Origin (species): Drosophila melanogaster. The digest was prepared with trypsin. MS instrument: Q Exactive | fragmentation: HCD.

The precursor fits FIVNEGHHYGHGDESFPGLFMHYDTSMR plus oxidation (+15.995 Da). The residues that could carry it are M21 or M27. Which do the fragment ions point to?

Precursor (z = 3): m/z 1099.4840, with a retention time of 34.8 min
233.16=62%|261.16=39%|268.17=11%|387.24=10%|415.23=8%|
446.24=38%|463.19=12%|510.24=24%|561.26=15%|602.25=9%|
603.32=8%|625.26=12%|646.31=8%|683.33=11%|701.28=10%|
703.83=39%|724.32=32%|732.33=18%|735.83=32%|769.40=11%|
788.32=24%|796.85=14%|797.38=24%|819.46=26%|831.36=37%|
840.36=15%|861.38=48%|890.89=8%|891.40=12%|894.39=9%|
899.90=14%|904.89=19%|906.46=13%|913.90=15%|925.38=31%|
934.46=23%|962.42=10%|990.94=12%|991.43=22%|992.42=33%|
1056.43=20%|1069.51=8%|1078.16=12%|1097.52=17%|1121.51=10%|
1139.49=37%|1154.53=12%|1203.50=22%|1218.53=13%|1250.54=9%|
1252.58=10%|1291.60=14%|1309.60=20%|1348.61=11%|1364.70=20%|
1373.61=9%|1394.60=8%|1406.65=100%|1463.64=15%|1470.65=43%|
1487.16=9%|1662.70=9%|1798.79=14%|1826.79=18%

Judged by y4 at 510.24, y5 at 625.26 and y7 at 925.38, the fit is to M27 and not to M21. The modification is on M27: FIVNEGHHYGHGDESFPGLFMHYDTSM[+15.9949]R.

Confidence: 99%
Ion assignments:
510.24 → y4
625.26 → y5
788.32 → y6
925.38 → y7
463.19 → y7²⁺
1056.43 → y8
1203.50 → y9
602.25 → y9²⁺
1373.61 → y11
1470.65 → y12
735.83 → y12²⁺
1250.54 → y21²⁺
261.16 → b2
603.32 → b5
934.46 → b8
1097.52 → b9
1154.53 → b10
1291.60 → b11
646.31 → b11²⁺
1348.61 → b12
1463.64 → b13
732.33 → b13²⁺
796.85 → b14²⁺
840.36 → b15²⁺
1826.79 → b16
913.90 → b16²⁺
962.42 → b17²⁺
990.94 → b18²⁺
446.24 → y4-CH4SO
561.26 → y5-CH4SO
724.32 → y6-CH4SO
861.38 → y7-CH4SO
992.42 → y8-CH4SO
1139.49 → y9-CH4SO
1252.58 → y10-CH4SO
1309.60 → y11-CH4SO
1406.65 → y12-CH4SO
703.83 → y12-CH4SO²⁺
1218.53 → y21-CH4SO²⁺
1662.70 → b15-NH3
831.36 → b15-H2O²⁺
904.89 → b16-H2O²⁺
233.16 → a2
906.46 → a8
1798.79 → a16
1078.16 → prec-CH4SO³⁺
268.17 → int. PGL
415.23 → int. FPGL
683.33 → int. PGLFMH
991.43 → b18²⁺ 13C